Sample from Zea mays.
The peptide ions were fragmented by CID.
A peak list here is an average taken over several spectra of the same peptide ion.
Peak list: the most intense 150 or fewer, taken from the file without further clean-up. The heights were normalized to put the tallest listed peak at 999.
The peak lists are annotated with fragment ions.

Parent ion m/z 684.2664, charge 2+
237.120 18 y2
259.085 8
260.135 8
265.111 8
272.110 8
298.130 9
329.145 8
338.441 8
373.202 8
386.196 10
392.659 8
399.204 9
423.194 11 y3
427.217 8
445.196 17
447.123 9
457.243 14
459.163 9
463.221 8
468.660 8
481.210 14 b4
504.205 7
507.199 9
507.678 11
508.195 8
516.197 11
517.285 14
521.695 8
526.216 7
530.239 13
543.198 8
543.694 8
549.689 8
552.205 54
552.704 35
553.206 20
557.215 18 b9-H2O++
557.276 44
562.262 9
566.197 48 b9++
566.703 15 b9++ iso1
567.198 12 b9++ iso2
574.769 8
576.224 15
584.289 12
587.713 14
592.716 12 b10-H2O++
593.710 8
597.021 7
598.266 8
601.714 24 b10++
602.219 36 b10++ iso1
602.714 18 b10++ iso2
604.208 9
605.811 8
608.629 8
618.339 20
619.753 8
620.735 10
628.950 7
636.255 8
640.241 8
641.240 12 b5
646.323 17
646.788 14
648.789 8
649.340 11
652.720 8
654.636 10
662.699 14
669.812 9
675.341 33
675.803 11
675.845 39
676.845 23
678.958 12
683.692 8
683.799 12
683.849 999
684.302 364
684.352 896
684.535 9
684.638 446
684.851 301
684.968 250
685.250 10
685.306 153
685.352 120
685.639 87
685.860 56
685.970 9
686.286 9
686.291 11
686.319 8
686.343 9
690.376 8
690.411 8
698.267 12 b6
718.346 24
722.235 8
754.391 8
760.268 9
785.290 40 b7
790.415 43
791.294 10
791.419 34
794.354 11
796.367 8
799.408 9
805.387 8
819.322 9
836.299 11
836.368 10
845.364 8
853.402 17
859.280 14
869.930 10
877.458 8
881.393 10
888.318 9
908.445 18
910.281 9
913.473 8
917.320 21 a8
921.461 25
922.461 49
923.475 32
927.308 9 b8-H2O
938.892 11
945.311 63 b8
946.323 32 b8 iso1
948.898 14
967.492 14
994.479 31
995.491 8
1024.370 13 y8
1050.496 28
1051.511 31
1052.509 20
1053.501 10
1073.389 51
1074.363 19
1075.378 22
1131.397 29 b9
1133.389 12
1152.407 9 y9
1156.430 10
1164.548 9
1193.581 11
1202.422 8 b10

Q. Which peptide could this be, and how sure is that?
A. SQQHC(cam)GSC(cam)WAF
How sure: very high

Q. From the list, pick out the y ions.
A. y2, y3, y8 and y9.

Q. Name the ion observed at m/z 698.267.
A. m/z 698.267: b6, the first 6 residues (SQQHCG), charge 1+.